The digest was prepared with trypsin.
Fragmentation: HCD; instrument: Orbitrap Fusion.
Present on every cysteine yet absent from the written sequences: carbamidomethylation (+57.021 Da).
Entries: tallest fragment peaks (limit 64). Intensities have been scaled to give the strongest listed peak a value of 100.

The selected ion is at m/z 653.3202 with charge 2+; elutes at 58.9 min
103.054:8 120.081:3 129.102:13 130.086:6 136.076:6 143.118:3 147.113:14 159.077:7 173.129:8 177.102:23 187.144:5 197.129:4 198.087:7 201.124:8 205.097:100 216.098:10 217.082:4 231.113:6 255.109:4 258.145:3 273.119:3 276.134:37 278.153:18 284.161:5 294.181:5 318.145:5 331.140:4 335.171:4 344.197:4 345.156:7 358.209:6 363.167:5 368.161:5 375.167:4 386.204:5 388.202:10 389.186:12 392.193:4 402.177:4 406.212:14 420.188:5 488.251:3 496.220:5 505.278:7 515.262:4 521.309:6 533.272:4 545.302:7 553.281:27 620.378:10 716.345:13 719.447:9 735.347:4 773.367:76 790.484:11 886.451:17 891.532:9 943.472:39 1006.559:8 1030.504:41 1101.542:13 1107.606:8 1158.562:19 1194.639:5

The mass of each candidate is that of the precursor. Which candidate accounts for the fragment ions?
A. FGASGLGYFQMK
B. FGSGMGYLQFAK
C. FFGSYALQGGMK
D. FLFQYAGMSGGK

Chosen: A (FGASGLGYFQMK). Tally of matched b and y ions: 16 for A, 4 for B, 5 for C and 2 for D.

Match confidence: 0.99
Peak labels: y1 (147.113) | y2 (278.153) | y3 (406.212) | y4 (553.281) | y5 (716.345) | y6 (773.367) | y7 (886.451) | y8 (943.472) | y9 (1030.504) | y10 (1101.542) | y11 (1158.562) | b2 (205.097) | b3 (276.134) | b4 (363.167) | b5 (420.188) | b6 (533.272) | y1-H2O (129.102) | y1-NH3 (130.086) | y3-H2O (388.202) | y3-NH3 (389.186) | b4-H2O (345.156) | b5-H2O (402.177) | b6-H2O (515.262) | b8-H2O (735.347) | a2 (177.102) | a4 (335.171) | a5 (392.193) | a6 (505.278) | internal AS (159.077) | internal GAS-H2O (198.087) | internal GAS (216.098) | internal SGL (258.145) | internal GASG (273.119) | internal GYF (368.161) | internal GYFQ (496.220) | imm F (120.081) | imm Y (136.076)